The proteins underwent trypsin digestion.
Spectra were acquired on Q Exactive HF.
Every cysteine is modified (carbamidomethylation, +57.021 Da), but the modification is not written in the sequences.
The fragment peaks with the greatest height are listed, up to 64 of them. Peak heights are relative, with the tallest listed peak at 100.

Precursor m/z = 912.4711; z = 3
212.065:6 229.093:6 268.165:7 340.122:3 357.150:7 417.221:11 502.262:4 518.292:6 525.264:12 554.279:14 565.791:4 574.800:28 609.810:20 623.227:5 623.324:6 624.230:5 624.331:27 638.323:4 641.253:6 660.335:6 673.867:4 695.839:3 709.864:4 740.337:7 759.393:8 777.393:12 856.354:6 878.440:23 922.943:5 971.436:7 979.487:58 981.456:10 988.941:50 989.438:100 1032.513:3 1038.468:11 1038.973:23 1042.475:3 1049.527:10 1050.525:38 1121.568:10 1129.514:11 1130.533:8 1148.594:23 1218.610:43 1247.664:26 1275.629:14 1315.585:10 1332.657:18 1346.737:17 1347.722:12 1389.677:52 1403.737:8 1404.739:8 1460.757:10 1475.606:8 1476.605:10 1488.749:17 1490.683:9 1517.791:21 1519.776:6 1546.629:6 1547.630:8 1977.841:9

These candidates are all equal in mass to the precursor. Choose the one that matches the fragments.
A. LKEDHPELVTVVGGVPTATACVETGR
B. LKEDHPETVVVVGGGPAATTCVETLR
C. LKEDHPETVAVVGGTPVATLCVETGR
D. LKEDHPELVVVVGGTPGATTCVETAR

Choice B, LKEDHPETVVVVGGGPAATTCVETLR. Matched b and y ions stand at 1 for A, 25 for B, 3 for C and 1 for D.

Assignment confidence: 99%
Fragment assignments:
518.292  y4
777.393  y6
878.440  y7
979.487  y8
1050.525  y9
1121.568  y10
1218.610  y11
609.810  y11 2+
1275.629  y12
638.323  y12 2+
1332.657  y13
1389.677  y14
1488.749  y15
1049.527  b9
525.264  b9 2+
1148.594  b10
574.800  b10 2+
1247.664  b11
624.331  b11 2+
1346.737  b12
673.867  b12 2+
1403.737  b13
1460.757  b14
1517.791  b15
759.393  b15 2+
565.791  b10-H2O 2+
1404.739  b13 M+1
Probable second peptide in the scan: NNQDSVVPGLYACGESACASVHGANR [z=3] - b2 229.093, b3 357.150, y4 417.221, y5 554.279, y11 1129.514, y13 1315.585, y14 1475.606